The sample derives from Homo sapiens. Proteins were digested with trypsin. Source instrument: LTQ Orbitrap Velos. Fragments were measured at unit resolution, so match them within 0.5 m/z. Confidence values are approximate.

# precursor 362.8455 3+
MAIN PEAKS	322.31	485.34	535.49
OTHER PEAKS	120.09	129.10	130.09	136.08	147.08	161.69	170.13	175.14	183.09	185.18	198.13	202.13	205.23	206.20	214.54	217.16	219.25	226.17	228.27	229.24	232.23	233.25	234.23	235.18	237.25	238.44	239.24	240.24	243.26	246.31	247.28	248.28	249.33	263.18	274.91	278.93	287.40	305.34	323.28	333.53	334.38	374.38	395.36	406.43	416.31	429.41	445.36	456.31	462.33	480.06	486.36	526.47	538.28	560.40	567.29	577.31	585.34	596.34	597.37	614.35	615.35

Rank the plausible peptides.
QKTDEYFR - 0.99

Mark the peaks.
mz,ion
120.09,imm. F
136.08,imm. Y
175.14,y1
228.27,b4-18^2
239.24,b2-18
243.26,y3^2
322.31,y2
374.38,b6-18^2
485.34,y3
486.36,y3 iso1
614.35,y4
615.35,y4 iso1

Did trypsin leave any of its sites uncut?
The peptide has 1, after K2.

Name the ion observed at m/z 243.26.
mz=243.26; ion=y3^2; description=the last 3 residues (YFR), charge 2+

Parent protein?
TBC1 domain family member 15 (TBC1D15, Q8TC07), residues 378 to 385.